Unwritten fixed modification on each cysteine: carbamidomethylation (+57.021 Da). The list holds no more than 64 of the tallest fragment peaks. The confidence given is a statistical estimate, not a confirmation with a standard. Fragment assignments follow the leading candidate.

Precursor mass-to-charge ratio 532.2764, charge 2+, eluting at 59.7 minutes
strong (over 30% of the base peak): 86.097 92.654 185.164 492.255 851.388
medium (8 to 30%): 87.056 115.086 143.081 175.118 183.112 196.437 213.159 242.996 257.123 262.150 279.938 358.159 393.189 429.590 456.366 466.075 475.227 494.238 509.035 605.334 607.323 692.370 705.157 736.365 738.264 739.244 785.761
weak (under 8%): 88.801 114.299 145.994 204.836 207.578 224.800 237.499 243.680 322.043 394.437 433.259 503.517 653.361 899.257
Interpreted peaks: imm. L/I (86.097), a2 (185.164), y7 (851.388), y5 (607.323), y4 (494.238), y1 (175.118), y6 (736.365), b2 (213.159), y3 (393.189), y2 (262.150), LDE internal (358.159)
Possible peptides:
- VLDELTMSR (secure, 99%)
Elemental formula: C44H78N12O16S | Calculated mass: 1062.5379 Da | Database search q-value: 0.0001 | Residues the ladder does not order: V1-L2

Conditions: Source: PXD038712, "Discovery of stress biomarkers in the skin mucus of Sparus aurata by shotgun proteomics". The sample analysed here came from Sparus aurata. Sample details: material: skin mucus; treatment: hypoxia. Enzyme used for proteolysis: trypsin. Spectra from Q Exactive.